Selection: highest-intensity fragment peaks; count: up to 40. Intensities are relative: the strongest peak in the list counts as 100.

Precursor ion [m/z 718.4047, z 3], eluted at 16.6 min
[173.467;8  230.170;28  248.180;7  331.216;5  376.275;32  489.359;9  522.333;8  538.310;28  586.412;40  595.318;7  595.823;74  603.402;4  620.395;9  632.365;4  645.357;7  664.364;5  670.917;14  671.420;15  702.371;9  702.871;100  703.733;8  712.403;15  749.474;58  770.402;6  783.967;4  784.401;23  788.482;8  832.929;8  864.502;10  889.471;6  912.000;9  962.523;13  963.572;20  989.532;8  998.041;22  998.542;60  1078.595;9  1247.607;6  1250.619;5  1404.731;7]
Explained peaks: 376.275 = y1, 489.359 = y2, 586.412 = y3, 749.474 = y4, 864.502 = y5, 963.572 = y6, 1078.595 = y7, 912.000 = y12^2, 331.216 = b1, 538.310 = b6^2, 595.823 = b7^2, 645.357 = b8^2, 1404.731 = b9, 702.871 = b9^2, 784.401 = b10^2, 832.929 = b11^2, 889.471 = b12^2, 712.403 = parent-H2O^3, 230.170 = tag ion
Candidate: [TMT6plex]-TGNTK[TMT6plex]DDVDYPIK[TMT6plex]
Estimated probability: 99%
Also possible: none close
Error: -2.9 ppm; Matched intensity: 68%; Cleavages seen: 8 of 12; Protein: Pyruvate kinase (CTHT_0017880, G0S2N6); Position in protein: 105-117; Taxon: Chaetomium thermophilum; Observed mass: 2152.192 Da; Residues the ladder does not order: G2-D6

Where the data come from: Sample origin: Thermochaetoides thermophila. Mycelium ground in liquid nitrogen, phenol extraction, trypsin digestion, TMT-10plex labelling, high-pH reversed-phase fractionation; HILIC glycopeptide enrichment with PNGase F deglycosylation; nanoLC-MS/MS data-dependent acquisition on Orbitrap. Experimental condition: strain: CGMCC 3.17990; material: mycelium; medium: CCM medium; time: 3 days growth; temperature: 30, 50 and 55 °C mixed in one TMT set; fraction: 14. The digest was prepared with trypsin. Instrument: Q Exactive Plus (fragmentation by HCD).